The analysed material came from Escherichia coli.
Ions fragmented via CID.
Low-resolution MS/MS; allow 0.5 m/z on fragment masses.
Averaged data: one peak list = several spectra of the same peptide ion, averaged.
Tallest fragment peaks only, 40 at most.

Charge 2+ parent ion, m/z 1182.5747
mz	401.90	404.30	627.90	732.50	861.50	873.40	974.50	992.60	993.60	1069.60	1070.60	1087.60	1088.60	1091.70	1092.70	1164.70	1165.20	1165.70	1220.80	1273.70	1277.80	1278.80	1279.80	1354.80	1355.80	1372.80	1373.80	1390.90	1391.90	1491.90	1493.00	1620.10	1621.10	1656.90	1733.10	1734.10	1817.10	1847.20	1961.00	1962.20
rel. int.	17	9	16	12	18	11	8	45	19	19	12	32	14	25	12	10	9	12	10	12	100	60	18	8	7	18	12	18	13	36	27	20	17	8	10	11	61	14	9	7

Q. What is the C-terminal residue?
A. That is lysine (K).

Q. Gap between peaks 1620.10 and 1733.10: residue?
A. Peak-to-peak difference 113.00; matches leucine or isoleucine (L/I), residue mass 113.08.

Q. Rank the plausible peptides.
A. MEDQQLQTLGEVMENTLGISK
Confidence: confident, 99%

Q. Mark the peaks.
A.
m/z 404.30: y4
m/z 732.50: y7
m/z 861.50: y8
m/z 873.40: b7
m/z 974.50: b8
m/z 992.60: y9
m/z 993.60: y9 isotope
m/z 1069.60: b9-H2O
m/z 1087.60: b9
m/z 1088.60: b9 isotope
m/z 1091.70: y10
m/z 1092.70: y10 isotope
m/z 1220.80: y11
m/z 1273.70: b11
m/z 1277.80: y12
m/z 1278.80: y12 isotope
m/z 1354.80: b12-H2O
m/z 1372.80: b12
m/z 1390.90: y13
m/z 1391.90: y13 isotope
m/z 1491.90: y14
m/z 1493.00: y14 isotope
m/z 1620.10: y15
m/z 1621.10: y15 isotope
m/z 1733.10: y16
m/z 1734.10: y16 isotope
m/z 1961.00: b17
m/z 1962.20: b17 isotope

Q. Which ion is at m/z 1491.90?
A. The peak at m/z 1491.90 comes from y14, that is, the last 14 residues (TLGEVMENTLGISK), charge 1+.